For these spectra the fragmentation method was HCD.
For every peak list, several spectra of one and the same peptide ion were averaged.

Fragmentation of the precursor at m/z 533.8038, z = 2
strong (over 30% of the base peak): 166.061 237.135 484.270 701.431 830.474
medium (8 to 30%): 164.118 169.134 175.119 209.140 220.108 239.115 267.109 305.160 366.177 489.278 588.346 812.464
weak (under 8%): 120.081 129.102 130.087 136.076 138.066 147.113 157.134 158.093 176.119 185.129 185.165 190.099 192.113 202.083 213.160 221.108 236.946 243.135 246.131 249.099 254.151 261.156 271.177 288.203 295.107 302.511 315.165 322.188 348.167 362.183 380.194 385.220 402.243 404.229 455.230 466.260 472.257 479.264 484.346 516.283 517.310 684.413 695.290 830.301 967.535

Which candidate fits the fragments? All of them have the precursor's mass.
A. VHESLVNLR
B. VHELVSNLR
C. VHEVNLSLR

Option B. The matched b and y ions number 9 for A, 12 for B and 8 for C.

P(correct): 99%
Peak annotations: y(1)-NH3 at 158.093 | y(1) at 175.119 | y(1) isotope at 176.119 | LV-CO internal at 185.165 | SN internal at 202.083 | a(2) at 209.140 | LV internal at 213.160 | b(2) at 237.135 | HE-CO internal at 239.115 | EL internal at 243.135 | HE-H2O internal at 249.099 | HE internal at 267.109 | y(2)-NH3 at 271.177 | y(2) at 288.203 | SNL internal at 315.165 | b(3)-H2O at 348.167 | HEL-H2O internal at 362.183 | b(3) at 366.177 | HEL internal at 380.194 | y(3)-NH3 at 385.220 | y(3) at 402.243 | y(4)-NH3 at 472.257 | b(4) at 479.264 | y(8)++ at 484.270 | y(4) at 489.278 | y(5) at 588.346 | y(6) at 701.431 | y(7)-H2O at 812.464 | y(7) at 830.474 | y(8) at 967.535